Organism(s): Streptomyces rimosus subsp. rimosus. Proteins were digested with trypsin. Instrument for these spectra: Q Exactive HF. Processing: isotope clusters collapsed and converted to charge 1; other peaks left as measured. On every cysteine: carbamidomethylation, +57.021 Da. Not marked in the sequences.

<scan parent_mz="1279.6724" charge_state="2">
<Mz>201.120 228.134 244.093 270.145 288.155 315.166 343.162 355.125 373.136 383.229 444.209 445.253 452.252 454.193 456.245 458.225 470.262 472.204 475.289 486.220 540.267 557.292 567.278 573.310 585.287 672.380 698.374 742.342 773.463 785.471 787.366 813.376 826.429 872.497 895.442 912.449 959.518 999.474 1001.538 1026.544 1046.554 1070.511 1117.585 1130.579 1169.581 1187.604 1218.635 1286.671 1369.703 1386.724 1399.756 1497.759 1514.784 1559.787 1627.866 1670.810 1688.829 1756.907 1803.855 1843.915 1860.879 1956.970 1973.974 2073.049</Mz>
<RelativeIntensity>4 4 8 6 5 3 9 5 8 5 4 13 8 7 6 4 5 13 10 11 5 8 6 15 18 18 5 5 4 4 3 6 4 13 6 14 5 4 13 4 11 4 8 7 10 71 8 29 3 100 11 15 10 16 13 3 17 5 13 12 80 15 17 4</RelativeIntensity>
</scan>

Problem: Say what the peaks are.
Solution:
* 475.289 = y5
* 959.518 = y10
* 1046.554 = y11 +S
* 1117.585 = y12 +A
* 1218.635 = y13 +T
* 1386.724 = y15 +PA
* 1514.784 = y16 +Q
* 1627.866 = y17 +L
* 1756.907 = y18 +E
* 288.155 = b3 +SIS
* 1369.703 = y15-NH3
* 1497.759 = y16-NH3
* 270.145 = b3-H2O
* 383.229 = b4-H2O
* 470.262 = b5-H2O
* 698.374 = b7-NH3
* 1026.544 = b10-H2O
* 315.166 = internal SLN
* 444.209 = internal LNSE
* 458.225 = internal SELQ

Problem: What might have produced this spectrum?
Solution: {"SISLSLNSELQPATASGEQAVSAVAK": "near certain"}

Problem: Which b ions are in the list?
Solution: b3.

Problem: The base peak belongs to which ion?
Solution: The peak at m/z 1386.724 is the ion y15, which here means the last 15 residues (PATASGEQAVSAVAK), charge 1+.

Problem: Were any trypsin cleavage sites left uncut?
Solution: No.

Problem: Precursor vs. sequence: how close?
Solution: +2.6 ppm, based on a calculated m/z of 1279.6690.